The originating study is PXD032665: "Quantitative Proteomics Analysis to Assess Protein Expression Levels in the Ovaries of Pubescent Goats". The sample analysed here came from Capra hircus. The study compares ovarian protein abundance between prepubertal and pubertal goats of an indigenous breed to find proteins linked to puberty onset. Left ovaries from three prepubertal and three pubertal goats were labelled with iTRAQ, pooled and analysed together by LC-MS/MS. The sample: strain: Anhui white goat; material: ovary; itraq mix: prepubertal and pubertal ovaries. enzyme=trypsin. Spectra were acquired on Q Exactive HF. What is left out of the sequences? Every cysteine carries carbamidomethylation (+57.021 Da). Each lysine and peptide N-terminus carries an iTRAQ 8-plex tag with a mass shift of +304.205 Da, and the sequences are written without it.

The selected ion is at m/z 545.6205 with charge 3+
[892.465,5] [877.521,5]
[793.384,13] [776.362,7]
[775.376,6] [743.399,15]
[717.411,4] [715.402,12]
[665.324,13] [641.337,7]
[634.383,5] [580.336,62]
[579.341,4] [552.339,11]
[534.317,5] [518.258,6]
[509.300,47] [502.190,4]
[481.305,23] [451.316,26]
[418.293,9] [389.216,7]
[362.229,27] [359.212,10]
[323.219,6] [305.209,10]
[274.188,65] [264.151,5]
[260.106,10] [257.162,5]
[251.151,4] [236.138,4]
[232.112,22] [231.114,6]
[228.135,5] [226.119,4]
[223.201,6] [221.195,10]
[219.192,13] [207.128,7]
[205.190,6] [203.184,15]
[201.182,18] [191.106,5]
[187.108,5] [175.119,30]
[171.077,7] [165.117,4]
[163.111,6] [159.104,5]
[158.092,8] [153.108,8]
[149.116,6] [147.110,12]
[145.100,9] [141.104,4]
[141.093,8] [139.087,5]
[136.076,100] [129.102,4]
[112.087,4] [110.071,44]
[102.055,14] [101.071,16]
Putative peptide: GFAYVQFEDVR
Certainty: 0.99
Mods: only the fixed ones; Formula: C69[13C]7H111N18[15N]O21; Monoisotopic mass: 1633.8407 Da; Intensity explained: 57%; Cleavages seen: 10 of 10; Precursor neutral mass: 1633.840 Da
Fragment assignments: 136.076 = imm Y | 274.188 = y2 | 580.336 = b3 | 509.300 = b2 | 175.119 = y1 | 362.229 = b1 | 481.305 = a2 | 101.071 = imm Q | 743.399 = b4 | 102.055 = imm E | 665.324 = y5 | 793.384 = y6 | 552.339 = a3 | 158.092 = y1-NH3 | 389.216 = y3 | 776.362 = y6-NH3 | 775.376 = y6-H2O | 518.258 = y4 | 228.135 = VQ internal | 892.465 = y7 | 257.162 = y2-NH3 | 112.087 = imm R-NH3